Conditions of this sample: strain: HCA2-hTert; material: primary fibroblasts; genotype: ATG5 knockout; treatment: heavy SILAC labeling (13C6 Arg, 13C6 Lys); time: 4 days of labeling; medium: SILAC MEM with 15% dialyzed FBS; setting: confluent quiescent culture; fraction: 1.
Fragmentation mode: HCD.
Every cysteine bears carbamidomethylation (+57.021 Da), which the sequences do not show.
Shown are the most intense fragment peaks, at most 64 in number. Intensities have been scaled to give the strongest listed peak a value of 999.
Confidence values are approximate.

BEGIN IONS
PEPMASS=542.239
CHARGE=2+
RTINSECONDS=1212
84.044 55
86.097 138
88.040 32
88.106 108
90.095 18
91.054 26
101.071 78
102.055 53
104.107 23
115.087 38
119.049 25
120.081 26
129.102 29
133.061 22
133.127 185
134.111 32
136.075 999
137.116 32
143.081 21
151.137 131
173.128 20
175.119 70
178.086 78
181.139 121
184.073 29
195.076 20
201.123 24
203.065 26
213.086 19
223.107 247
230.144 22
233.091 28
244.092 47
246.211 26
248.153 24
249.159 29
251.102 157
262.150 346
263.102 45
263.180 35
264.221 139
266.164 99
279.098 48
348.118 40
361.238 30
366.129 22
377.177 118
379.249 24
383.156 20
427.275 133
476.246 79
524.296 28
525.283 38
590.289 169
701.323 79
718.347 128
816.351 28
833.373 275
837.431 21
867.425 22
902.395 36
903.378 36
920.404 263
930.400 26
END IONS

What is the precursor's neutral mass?
Mass (neutral) 1082.463 Da, computed as (m/z − 1.00728) × 2.

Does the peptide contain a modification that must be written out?
No reportable modification.

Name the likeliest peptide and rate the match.
YSDQNVDSR - secure

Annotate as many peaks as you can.
mz,ion
84.044,imm(Q-NH3)
88.040,imm(D)
101.071,imm(Q)
136.075,imm(Y)
175.119,y1
203.065,int SD
223.107,a2
233.091,b2-H2O
244.092,int DQ
251.102,b2
262.150,y2
348.118,b3-H2O
366.129,b3
377.177,y3
476.246,y4
590.289,y5
701.323,y6-NH3
718.347,y6
816.351,y7-NH3
833.373,y7
902.395,y8-H2O
903.378,y8-NH3
920.404,y8

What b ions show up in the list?
b2 and b3.